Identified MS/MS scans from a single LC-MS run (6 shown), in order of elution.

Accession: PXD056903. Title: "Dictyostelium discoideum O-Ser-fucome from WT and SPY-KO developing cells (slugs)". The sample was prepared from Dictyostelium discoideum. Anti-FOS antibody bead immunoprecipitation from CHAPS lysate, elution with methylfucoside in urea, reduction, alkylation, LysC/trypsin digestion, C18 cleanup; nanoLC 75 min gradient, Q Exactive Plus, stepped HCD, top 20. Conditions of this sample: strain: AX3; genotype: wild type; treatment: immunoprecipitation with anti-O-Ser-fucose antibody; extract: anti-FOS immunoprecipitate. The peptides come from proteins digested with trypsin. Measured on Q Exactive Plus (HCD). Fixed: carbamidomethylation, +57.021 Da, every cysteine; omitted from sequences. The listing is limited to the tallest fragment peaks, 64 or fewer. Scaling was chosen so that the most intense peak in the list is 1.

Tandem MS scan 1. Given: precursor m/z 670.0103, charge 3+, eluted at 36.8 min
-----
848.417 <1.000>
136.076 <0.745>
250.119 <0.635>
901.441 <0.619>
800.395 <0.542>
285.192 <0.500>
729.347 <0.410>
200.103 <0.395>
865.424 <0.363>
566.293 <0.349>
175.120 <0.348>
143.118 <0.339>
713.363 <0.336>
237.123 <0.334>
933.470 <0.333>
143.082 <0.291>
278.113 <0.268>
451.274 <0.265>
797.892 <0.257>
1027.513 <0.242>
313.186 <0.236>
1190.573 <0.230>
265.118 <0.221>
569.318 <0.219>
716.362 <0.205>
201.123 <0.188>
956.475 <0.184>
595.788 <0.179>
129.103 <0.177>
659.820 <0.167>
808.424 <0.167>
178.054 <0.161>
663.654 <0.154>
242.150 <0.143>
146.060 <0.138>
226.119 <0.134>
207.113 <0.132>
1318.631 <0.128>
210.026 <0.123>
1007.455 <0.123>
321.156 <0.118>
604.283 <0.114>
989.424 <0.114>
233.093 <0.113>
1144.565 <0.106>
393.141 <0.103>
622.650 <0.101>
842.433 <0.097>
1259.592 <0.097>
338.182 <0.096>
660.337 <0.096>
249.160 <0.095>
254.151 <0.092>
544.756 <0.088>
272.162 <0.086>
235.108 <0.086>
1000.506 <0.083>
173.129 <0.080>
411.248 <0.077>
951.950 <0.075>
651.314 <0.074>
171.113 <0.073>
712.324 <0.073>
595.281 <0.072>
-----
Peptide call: AAGITYLQYANICGTHVR, almost certain
Explained peaks:
-----
848.417 <1.000> y14++
136.076 <0.745> immonium Y
250.119 <0.635> ?
901.441 <0.619> ?
800.395 <0.542> ?
285.192 <0.500> a4
729.347 <0.410> y6
200.103 <0.395> b3
865.424 <0.363> ?
566.293 <0.349> ?
175.120 <0.348> y1
143.118 <0.339> int(GI-CO)
713.363 <0.336> ?
237.123 <0.334> int(TY-CO)
933.470 <0.333> y16++
143.082 <0.291> b2
278.113 <0.268> ?
451.274 <0.265> ?
797.892 <0.257> y13++
1027.513 <0.242> y9
313.186 <0.236> b4
1190.573 <0.230> y10
265.118 <0.221> int(TY)
569.318 <0.219> y5
716.362 <0.205> y12++
201.123 <0.188> ?
956.475 <0.184> y8
595.788 <0.179> y10++
129.103 <0.177> ?
659.820 <0.167> y11++
808.424 <0.167> ?
178.054 <0.161> ?
663.654 <0.154> ?
242.150 <0.143> int(LQ)
146.060 <0.138> ?
226.119 <0.134> ?
207.113 <0.132> int(YA-CO)
1318.631 <0.128> y11
210.026 <0.123> ?
1007.455 <0.123> ?
321.156 <0.118> ?
604.283 <0.114> ?
989.424 <0.114> ?
233.093 <0.113> ?
1144.565 <0.106> ?
393.141 <0.103> ?
622.650 <0.101> y16+++
842.433 <0.097> y7
1259.592 <0.097> ?
338.182 <0.096> ?
660.337 <0.096> ?
249.160 <0.095> ?
254.151 <0.092> int(GIT-H2O)
544.756 <0.088> ?
272.162 <0.086> int(GIT)
235.108 <0.086> int(YA)
1000.506 <0.083> ?
173.129 <0.080> ?
411.248 <0.077> y3
951.950 <0.075> ?
651.314 <0.074> y11-NH3++
171.113 <0.073> int(GI)
712.324 <0.073> y6-NH3
595.281 <0.072> ?
-----
Likely also present: NYDLNKDGSVTSFDIYR [z=3] - b2 278.113, y2 338.182, b3 393.141, y4 566.293, y5 713.363, y6 800.395, y7 901.441, y8 1000.506, y10 1144.565, y11 1259.592

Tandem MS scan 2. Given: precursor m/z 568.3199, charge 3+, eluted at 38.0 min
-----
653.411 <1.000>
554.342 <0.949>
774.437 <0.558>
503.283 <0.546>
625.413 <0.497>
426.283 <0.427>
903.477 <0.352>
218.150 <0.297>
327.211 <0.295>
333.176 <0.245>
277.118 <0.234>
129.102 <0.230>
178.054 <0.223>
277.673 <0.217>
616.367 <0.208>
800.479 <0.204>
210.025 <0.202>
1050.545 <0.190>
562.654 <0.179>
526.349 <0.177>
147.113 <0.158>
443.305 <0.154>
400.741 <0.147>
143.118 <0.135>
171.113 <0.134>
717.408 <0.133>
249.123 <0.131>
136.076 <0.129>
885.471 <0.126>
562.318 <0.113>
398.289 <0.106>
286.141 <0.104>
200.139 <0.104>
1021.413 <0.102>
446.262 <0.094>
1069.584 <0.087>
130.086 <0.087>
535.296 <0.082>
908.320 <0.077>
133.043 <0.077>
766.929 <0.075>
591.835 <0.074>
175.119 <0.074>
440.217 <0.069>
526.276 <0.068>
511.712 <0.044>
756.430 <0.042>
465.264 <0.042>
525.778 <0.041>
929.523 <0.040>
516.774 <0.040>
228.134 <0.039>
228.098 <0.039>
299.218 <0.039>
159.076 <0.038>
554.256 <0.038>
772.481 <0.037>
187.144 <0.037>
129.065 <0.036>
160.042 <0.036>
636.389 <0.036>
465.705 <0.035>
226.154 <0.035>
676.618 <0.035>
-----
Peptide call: RAVVQVFEGTIGIDAK, almost certain
Explained peaks:
-----
653.411 <1.000> b6
554.342 <0.949> b5
774.437 <0.558> y8
503.283 <0.546> y5
625.413 <0.497> a6
426.283 <0.427> b4
903.477 <0.352> y9
218.150 <0.297> y2
327.211 <0.295> b3
333.176 <0.245> y3
277.118 <0.234> int(FE)
129.102 <0.230> y1-H2O
178.054 <0.223> ?
277.673 <0.217> b5++
616.367 <0.208> y6
800.479 <0.204> b7
210.025 <0.202> ?
1050.545 <0.190> y10
562.654 <0.179> p-H2O+++ isotope
526.349 <0.177> a5
147.113 <0.158> y1
443.305 <0.154> ?
400.741 <0.147> b7++
143.118 <0.135> int(AV-CO)
171.113 <0.134> int(AV)
717.408 <0.133> y7
249.123 <0.131> int(FE-CO)
136.076 <0.129> ?
885.471 <0.126> y9-H2O
562.318 <0.113> p-H2O+++
398.289 <0.106> a4
286.141 <0.104> int(GID)
200.139 <0.104> y2-H2O
1021.413 <0.102> ?
446.262 <0.094> y4
1069.584 <0.087> b10-H2O
130.086 <0.087> y1-NH3
535.296 <0.082> b10-H2O++
908.320 <0.077> ?
133.043 <0.077> ?
766.929 <0.075> ?
591.835 <0.074> b11-H2O++
175.119 <0.074> ?
440.217 <0.069> ?
526.276 <0.068> ?
511.712 <0.044> ?
756.430 <0.042> y8-H2O
465.264 <0.042> b8++
525.778 <0.041> y10++
929.523 <0.040> b8
516.774 <0.040> y10-H2O++
228.134 <0.039> int(VQ)
228.098 <0.039> ?
299.218 <0.039> a3
159.076 <0.038> int(GT)
554.256 <0.038> ?
772.481 <0.037> a7
187.144 <0.037> ?
129.065 <0.036> ?
160.042 <0.036> ?
636.389 <0.036> b6-NH3
465.705 <0.035> ?
226.154 <0.035> ?
676.618 <0.035> ?
-----

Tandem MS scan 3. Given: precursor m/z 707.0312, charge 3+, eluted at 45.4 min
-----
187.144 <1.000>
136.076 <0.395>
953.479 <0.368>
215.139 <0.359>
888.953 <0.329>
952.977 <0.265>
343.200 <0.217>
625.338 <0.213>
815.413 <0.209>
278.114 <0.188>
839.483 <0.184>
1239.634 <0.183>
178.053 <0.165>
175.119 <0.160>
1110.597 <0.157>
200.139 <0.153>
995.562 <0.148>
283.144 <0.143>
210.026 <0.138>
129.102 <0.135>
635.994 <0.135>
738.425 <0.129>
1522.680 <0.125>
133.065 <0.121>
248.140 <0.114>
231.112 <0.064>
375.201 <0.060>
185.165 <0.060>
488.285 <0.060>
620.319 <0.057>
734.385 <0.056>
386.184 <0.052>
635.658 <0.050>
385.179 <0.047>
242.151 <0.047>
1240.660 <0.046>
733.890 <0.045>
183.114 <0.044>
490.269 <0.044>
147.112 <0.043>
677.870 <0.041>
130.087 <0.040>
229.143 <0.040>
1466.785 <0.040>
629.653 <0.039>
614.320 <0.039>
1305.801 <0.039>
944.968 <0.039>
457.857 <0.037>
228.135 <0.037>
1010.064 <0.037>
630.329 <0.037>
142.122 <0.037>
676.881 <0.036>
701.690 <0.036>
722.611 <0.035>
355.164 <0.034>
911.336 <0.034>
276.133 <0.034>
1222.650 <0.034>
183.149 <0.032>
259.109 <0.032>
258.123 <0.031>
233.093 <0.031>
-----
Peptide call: TLQFYNIEDGVTLHLAER, almost certain
Explained peaks:
-----
187.144 <1.000> a2
136.076 <0.395> immonium Y
953.479 <0.368> y16++ isotope
215.139 <0.359> b2
888.953 <0.329> y15++
952.977 <0.265> y16++
343.200 <0.217> b3
625.338 <0.213> y5
815.413 <0.209> y14++
278.114 <0.188> int(YN)
839.483 <0.184> y7
1239.634 <0.183> y11
178.053 <0.165> ?
175.119 <0.160> y1
1110.597 <0.157> y10
200.139 <0.153> int(NI-CO)
995.562 <0.148> y9
283.144 <0.143> ?
210.026 <0.138> ?
129.102 <0.135> ?
635.994 <0.135> ?
738.425 <0.129> y6
1522.680 <0.125> ?
133.065 <0.121> ?
248.140 <0.114> int(QF-CO)
231.112 <0.064> ?
375.201 <0.060> y3
185.165 <0.060> ?
488.285 <0.060> y4
620.319 <0.057> y11++
734.385 <0.056> y13++ isotope
386.184 <0.052> ?
635.658 <0.050> y16+++
385.179 <0.047> ?
242.151 <0.047> int(LQ)
1240.660 <0.046> ?
733.890 <0.045> y13++
183.114 <0.044> ?
490.269 <0.044> b4
147.112 <0.043> ?
677.870 <0.041> ?
130.087 <0.040> ?
229.143 <0.040> ?
1466.785 <0.040> y13
629.653 <0.039> ?
614.320 <0.039> ?
1305.801 <0.039> ?
944.968 <0.039> ?
457.857 <0.037> ?
228.135 <0.037> int(NI)
1010.064 <0.037> ?
630.329 <0.037> ?
142.122 <0.037> ?
676.881 <0.036> ?
701.690 <0.036> ?
722.611 <0.035> ?
355.164 <0.034> ?
911.336 <0.034> ?
276.133 <0.034> int(QF)
1222.650 <0.034> ?
183.149 <0.032> ?
259.109 <0.032> ?
258.123 <0.031> ?
233.093 <0.031> ?
-----

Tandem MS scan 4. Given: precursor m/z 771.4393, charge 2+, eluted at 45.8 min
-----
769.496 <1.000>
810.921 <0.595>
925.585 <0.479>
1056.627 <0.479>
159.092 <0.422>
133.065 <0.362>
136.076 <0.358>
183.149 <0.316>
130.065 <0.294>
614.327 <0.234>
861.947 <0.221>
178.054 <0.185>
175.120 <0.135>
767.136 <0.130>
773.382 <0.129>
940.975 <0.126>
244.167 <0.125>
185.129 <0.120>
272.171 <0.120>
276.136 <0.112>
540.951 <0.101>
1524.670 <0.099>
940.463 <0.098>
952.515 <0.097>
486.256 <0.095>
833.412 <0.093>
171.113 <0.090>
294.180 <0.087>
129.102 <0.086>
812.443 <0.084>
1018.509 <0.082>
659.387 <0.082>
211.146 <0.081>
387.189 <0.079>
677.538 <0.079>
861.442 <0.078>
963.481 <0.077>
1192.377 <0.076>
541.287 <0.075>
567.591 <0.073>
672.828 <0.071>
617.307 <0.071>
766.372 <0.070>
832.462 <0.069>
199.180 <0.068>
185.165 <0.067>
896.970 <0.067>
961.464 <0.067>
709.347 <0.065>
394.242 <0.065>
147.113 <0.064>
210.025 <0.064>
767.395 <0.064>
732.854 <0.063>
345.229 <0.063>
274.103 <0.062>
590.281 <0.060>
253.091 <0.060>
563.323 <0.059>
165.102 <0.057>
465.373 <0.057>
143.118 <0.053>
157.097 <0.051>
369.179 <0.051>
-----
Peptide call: LASDVMGVPTLIVAR, almost certain
Explained peaks:
-----
769.496 <1.000> y7
810.921 <0.595> ?
925.585 <0.479> y9
1056.627 <0.479> y10
159.092 <0.422> ?
133.065 <0.362> ?
136.076 <0.358> ?
183.149 <0.316> ?
130.065 <0.294> ?
614.327 <0.234> ?
861.947 <0.221> ?
178.054 <0.185> ?
175.120 <0.135> y1
767.136 <0.130> ?
773.382 <0.129> b8
940.975 <0.126> ?
244.167 <0.125> a3
185.129 <0.120> b2
272.171 <0.120> ?
276.136 <0.112> ?
540.951 <0.101> ?
1524.670 <0.099> ?
940.463 <0.098> ?
952.515 <0.097> ?
486.256 <0.095> b5
833.412 <0.093> ?
171.113 <0.090> ?
294.180 <0.087> ?
129.102 <0.086> ?
812.443 <0.084> ?
1018.509 <0.082> ?
659.387 <0.082> ?
211.146 <0.081> ?
387.189 <0.079> b4
677.538 <0.079> ?
861.442 <0.078> ?
963.481 <0.077> ?
1192.377 <0.076> ?
541.287 <0.075> ?
567.591 <0.073> ?
672.828 <0.071> ?
617.307 <0.071> ?
766.372 <0.070> ?
832.462 <0.069> ?
199.180 <0.068> ?
185.165 <0.067> ?
896.970 <0.067> ?
961.464 <0.067> ?
709.347 <0.065> ?
394.242 <0.065> ?
147.113 <0.064> ?
210.025 <0.064> ?
767.395 <0.064> ?
732.854 <0.063> ?
345.229 <0.063> y3
274.103 <0.062> int(ASD)
590.281 <0.060> ?
253.091 <0.060> ?
563.323 <0.059> ?
165.102 <0.057> ?
465.373 <0.057> ?
143.118 <0.053> ?
157.097 <0.051> ?
369.179 <0.051> b4-H2O
-----

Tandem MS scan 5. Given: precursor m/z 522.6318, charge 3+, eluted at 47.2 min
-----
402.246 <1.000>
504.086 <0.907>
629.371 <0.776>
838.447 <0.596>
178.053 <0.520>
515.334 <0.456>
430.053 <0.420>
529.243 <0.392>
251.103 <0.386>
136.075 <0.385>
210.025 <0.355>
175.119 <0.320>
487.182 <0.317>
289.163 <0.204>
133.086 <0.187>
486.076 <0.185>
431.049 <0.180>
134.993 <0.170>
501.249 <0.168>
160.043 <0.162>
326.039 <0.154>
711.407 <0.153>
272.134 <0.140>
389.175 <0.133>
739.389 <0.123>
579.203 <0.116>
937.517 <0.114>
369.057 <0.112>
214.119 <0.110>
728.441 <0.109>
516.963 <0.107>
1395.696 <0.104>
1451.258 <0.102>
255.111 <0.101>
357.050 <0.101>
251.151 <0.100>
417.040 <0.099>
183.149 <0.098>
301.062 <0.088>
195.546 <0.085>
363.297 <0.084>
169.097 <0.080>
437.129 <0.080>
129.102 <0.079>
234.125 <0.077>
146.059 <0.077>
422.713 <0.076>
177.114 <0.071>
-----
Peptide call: DYLHPLVVNLLNR, almost certain
Explained peaks:
-----
402.246 <1.000> y3
504.086 <0.907> ?
629.371 <0.776> y5
838.447 <0.596> b7
178.053 <0.520> ?
515.334 <0.456> y4
430.053 <0.420> ?
529.243 <0.392> b4
251.103 <0.386> a2
136.075 <0.385> immonium Y
210.025 <0.355> ?
175.119 <0.320> y1
487.182 <0.317> ?
289.163 <0.204> y2
133.086 <0.187> ?
486.076 <0.185> ?
431.049 <0.180> ?
134.993 <0.170> ?
501.249 <0.168> a4
160.043 <0.162> ?
326.039 <0.154> ?
711.407 <0.153> ?
272.134 <0.140> y2-NH3
389.175 <0.133> ?
739.389 <0.123> ?
579.203 <0.116> ?
937.517 <0.114> b8
369.057 <0.112> ?
214.119 <0.110> int(VN)
728.441 <0.109> y6
516.963 <0.107> p-NH3+++
1395.696 <0.104> ?
1451.258 <0.102> ?
255.111 <0.101> ?
357.050 <0.101> ?
251.151 <0.100> int(LH)
417.040 <0.099> ?
183.149 <0.098> ?
301.062 <0.088> ?
195.546 <0.085> ?
363.297 <0.084> ?
169.097 <0.080> ?
437.129 <0.080> ?
129.102 <0.079> ?
234.125 <0.077> ?
146.059 <0.077> ?
422.713 <0.076> ?
177.114 <0.071> ?
-----

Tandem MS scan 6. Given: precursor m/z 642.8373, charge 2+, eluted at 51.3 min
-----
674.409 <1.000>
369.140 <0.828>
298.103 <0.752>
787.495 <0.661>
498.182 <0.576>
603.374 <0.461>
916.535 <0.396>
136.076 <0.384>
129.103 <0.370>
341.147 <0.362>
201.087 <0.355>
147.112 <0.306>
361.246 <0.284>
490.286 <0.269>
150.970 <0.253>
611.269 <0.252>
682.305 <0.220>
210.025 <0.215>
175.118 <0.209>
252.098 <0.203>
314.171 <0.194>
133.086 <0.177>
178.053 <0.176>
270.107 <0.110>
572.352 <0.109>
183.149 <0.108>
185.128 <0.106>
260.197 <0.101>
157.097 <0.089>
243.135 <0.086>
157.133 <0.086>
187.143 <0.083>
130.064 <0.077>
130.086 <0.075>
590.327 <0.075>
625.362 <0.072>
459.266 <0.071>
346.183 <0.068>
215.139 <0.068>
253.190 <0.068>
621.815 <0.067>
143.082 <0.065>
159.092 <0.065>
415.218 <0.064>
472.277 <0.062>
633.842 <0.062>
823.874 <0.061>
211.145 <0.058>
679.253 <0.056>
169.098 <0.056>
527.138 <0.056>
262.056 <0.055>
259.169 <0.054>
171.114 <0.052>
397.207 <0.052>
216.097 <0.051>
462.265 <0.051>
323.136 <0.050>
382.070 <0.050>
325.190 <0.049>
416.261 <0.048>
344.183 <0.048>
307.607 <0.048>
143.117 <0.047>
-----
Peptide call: [Gln->pyro-Glu]-QDAAELALETLK, almost certain
Explained peaks:
-----
674.409 <1.000> y6
369.140 <0.828> b4
298.103 <0.752> b3
787.495 <0.661> y7
498.182 <0.576> b5
603.374 <0.461> y5
916.535 <0.396> y8
136.076 <0.384> ?
129.103 <0.370> y1-H2O
341.147 <0.362> a4
201.087 <0.355> int(AE)
147.112 <0.306> y1
361.246 <0.284> y3
490.286 <0.269> y4
150.970 <0.253> ?
611.269 <0.252> b6
682.305 <0.220> b7
210.025 <0.215> ?
175.118 <0.209> ?
252.098 <0.203> ?
314.171 <0.194> int(AEL)
133.086 <0.177> ?
178.053 <0.176> ?
270.107 <0.110> a3
572.352 <0.109> ?
183.149 <0.108> ?
185.128 <0.106> int(LA)
260.197 <0.101> y2
157.097 <0.089> ?
243.135 <0.086> int(EL)
157.133 <0.086> int(LA-CO)
187.143 <0.083> int(TL-CO)
130.064 <0.077> ?
130.086 <0.075> y1-NH3
590.327 <0.075> ?
625.362 <0.072> ?
459.266 <0.071> ?
346.183 <0.068> ?
215.139 <0.068> int(TL)
253.190 <0.068> ?
621.815 <0.067> ?
143.082 <0.065> int(AA)
159.092 <0.065> ?
415.218 <0.064> int(ALET)
472.277 <0.062> y4-H2O
633.842 <0.062> ?
823.874 <0.061> ?
211.145 <0.058> ?
679.253 <0.056> ?
169.098 <0.056> ?
527.138 <0.056> ?
262.056 <0.055> ?
259.169 <0.054> ?
171.114 <0.052> ?
397.207 <0.052> ?
216.097 <0.051> ?
462.265 <0.051> ?
323.136 <0.050> ?
382.070 <0.050> ?
325.190 <0.049> ?
416.261 <0.048> ?
344.183 <0.048> int(LET)
307.607 <0.048> ?
143.117 <0.047> ?
-----